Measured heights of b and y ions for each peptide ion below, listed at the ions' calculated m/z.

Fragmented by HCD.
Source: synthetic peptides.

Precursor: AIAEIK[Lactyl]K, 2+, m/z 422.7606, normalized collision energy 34
147.113[274] <y1>
185.128[349] <b2>
256.166[38] <b3>
295.181[9] <y4^2+>
347.229[999] <y2>
385.208[22] <b4>
460.313[351] <y3>
589.356[140] <y4>
660.393[742] <y5>
773.477[15] <y6>

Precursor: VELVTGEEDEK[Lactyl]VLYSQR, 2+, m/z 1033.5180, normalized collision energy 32
175.119[84] <y1>
229.118[710] <b2>
303.178[62] <y2>
342.202[999] <b3>
390.210[519] <y3>
441.271[83] <b4>
542.318[94] <b5>
553.273[534] <y4>
666.357[423] <y5>
728.383[49] <b7>
734.352[3] <y11^2+>
757.385[34] <b13^2+>
762.862[15] <y12^2+>
765.425[252] <y6>
813.386[11] <y13^2+>
857.425[21] <b8>
946.462[9] <b16^2+>
965.541[105] <y7>
972.452[18] <b9>
1094.584[27] <y8>
1101.495[17] <b10>
1209.611[168] <y9>
1301.611[13] <b11>
1338.654[123] <y10>
1400.679[3] <b12>
1467.696[84] <y11>
1524.718[327] <y12>
1625.765[417] <y13>
1724.834[32] <y14>
1837.918[11] <y15>

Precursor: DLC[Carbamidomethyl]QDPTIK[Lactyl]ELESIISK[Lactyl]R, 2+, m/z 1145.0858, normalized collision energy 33
175.119[176] <y1>
229.118[151] <b2>
375.235[94] <y2>
462.267[549] <y3>
575.351[358] <y4>
688.435[122] <y5>
775.467[431] <y6>
829.472[70] <y13^2+>
904.510[333] <y7>
1017.594[387] <y8>
1146.636[577] <y9>
1346.753[999] <y10>
1459.837[204] <y11>
1560.884[95] <y12>
1657.937[949] <y13>
1772.964[173] <y14>
1901.023[36] <y15>

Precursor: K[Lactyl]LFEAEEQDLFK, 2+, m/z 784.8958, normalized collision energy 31
147.113[197] <y1>
294.181[227] <y2>
314.207[850] <b2>
390.200[51] <y6^2+>
407.265[181] <y3>
461.276[567] <b3>
522.292[285] <y4>
590.318[57] <b4>
628.296[3] <y10^2+>
650.351[129] <y5>
661.356[37] <b5>
779.393[183] <y6>
790.398[17] <b6>
908.436[306] <y7>
919.441[27] <b7>
979.473[461] <y8>
1047.499[6] <b8>
1108.516[362] <y9>
1162.526[6] <b9>
1255.584[999] <y10>
1368.668[185] <y11>

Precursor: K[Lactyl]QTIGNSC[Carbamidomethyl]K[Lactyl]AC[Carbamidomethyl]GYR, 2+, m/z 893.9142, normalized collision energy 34
175.119[999] <y1>
329.182[899] <b2>
395.204[167] <y3>
430.230[717] <b3>
986.418[311] <y7>
1187.493[454] <y9>

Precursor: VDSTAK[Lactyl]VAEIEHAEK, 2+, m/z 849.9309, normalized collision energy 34
147.113[138] <y1>
215.103[255] <b2>
276.155[53] <y2>
302.135[65] <b3>
347.193[150] <y3>
403.182[25] <b4>
474.219[58] <b5>
484.251[393] <y4>
608.309[31] <b11^2+>
613.294[271] <y5>
648.843[36] <y11^2+>
674.336[91] <b6>
699.367[29] <y12^2+>
726.378[225] <y6>
855.421[252] <y7>
926.458[999] <y8>
1025.526[839] <y9>
1225.642[484] <y10>
1296.679[267] <y11>
1397.727[65] <y12>
1484.759[46] <y13>
1599.786[25] <y14>

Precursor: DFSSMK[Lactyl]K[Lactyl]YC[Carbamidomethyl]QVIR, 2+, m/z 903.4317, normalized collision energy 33
175.119[999] <y1>
263.103[809] <b2>
288.203[536] <y2>
350.135[173] <b3>
387.271[377] <y3>
437.167[98] <b4>
515.330[401] <y4>
568.207[75] <b5>
768.323[101] <b6>
968.439[69] <b7>
1131.503[48] <b8>

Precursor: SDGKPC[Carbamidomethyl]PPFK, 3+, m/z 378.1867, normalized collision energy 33
147.113[111] <y1>
203.066[65] <b2>
244.647[13] <y4^2+>
260.088[5] <b3>
294.181[76] <y2>
324.662[6] <y5^2+>
373.189[77] <y6^2+>
388.183[7] <b4>
391.234[166] <y3>
437.236[6] <y7^2+>
485.235[10] <b5>
488.287[999] <y4>
523.260[5] <y9^2+>
645.266[34] <b6>
648.317[89] <y5>
745.370[307] <y6>

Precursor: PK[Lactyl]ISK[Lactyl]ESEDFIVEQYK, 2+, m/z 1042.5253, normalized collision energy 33
147.113[207] <y1>
298.176[999] <b2>
310.176[265] <y2>
411.260[376] <b3>
438.235[100] <y3>
567.277[246] <y4>
666.346[238] <y5>
779.430[88] <y6>
827.451[92] <b6>
926.498[151] <y7>
1041.525[96] <y8>
1043.526[559] <b8>
1158.552[279] <b9>
1257.600[107] <y10>
1305.621[104] <b10>
1386.642[119] <y11>
1418.705[80] <b11>
1586.758[68] <y12>
1673.791[193] <y13>
1786.875[95] <y14>

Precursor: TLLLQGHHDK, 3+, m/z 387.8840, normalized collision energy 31
147.113[279] <y1>
215.139[999] <b2>
262.140[24] <y2>
361.172[39] <y6^2+>
399.199[41] <y3>
417.714[47] <y7^2+>
474.257[140] <y8^2+>
530.799[4] <y9^2+>
536.258[24] <y4>
593.279[38] <y5>
721.338[63] <y6>
834.422[22] <y7>

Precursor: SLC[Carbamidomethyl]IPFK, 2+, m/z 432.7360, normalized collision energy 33
147.113[193] <y1>
201.123[159] <b2>
294.181[183] <y2>
361.154[48] <b3>
391.234[999] <y3>
504.318[76] <y4>
664.349[207] <y5>

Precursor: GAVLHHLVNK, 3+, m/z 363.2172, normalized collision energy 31
129.066[395] <b2>
147.113[441] <y1>
228.134[142] <b3>
237.158[30] <y4^2+>
261.156[298] <y2>
305.687[85] <y5^2+>
360.224[250] <y3>
364.714[14] <b7^2+>
374.217[999] <y6^2+>
414.248[36] <b8^2+>
430.759[546] <y7^2+>
473.308[158] <y4>
478.277[16] <b5>
480.293[667] <y8^2+>
610.367[356] <y5>
747.426[127] <y6>

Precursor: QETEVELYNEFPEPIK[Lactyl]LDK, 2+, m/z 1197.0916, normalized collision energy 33
147.113[253] <y1>
258.108[294] <b2>
375.224[245] <y3>
488.199[165] <b4>
575.340[594] <y4>
785.477[999] <y6>
1011.572[856] <y8>
1158.641[258] <y9>
1287.683[124] <y10>
1564.789[185] <y12>

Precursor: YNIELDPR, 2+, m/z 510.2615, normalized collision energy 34
175.119[83] <y1>
272.172[999] <y2>
278.114[256] <b2>
387.199[8] <y3>
391.198[26] <b3>
500.283[32] <y4>
520.240[7] <b4>
629.325[87] <y5>
742.409[94] <y6>
856.452[47] <y7>